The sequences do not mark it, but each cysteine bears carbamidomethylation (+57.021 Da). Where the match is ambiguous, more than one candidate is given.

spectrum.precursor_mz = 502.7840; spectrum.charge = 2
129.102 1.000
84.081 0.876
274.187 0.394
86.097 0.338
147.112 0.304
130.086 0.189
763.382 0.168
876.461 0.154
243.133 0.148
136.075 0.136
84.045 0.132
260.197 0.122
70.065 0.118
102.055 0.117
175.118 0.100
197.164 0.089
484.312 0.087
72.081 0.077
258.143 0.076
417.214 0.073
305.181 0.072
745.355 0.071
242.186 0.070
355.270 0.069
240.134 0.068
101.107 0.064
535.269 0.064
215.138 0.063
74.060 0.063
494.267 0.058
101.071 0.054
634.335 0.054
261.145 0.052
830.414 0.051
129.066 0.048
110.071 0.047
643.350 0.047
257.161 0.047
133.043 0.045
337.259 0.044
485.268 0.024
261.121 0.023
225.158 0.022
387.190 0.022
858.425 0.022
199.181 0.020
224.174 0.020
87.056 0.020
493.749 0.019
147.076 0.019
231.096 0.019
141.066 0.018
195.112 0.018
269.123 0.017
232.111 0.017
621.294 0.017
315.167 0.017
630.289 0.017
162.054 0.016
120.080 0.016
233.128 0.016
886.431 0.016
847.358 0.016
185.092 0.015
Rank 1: KLEVTEGTK
Assignment confidence: likely, 75%
Could also be: KIEKTEEK (long shot, 25%)
The fragments do not clearly separate these candidates.
Precursor neutral mass: 1003.553 Da
Annotation for the first candidate: y1-H2O = 129.102 | imm K-NH3 = 84.081 | imm L/I = 86.097 | y1 = 147.112 | y1-NH3 = 130.086 | y7 = 763.382 | y8 = 876.461 | imm E-H2O = 84.045 | imm E = 102.055 | imm V = 72.081 | y3 = 305.181 | b2 = 242.186 | a1 = 101.107 | y5 = 535.269 | imm T = 74.060 | prec-NH3^2+ = 494.267 | y6 = 634.335 | b2-NH3 = 225.158 | b2-H2O = 224.174

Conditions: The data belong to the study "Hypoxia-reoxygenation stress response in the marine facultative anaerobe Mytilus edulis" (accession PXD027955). The biological source of the sample is Mytilus edulis. The digest was prepared with trypsin. The measurements were made on Q Exactive.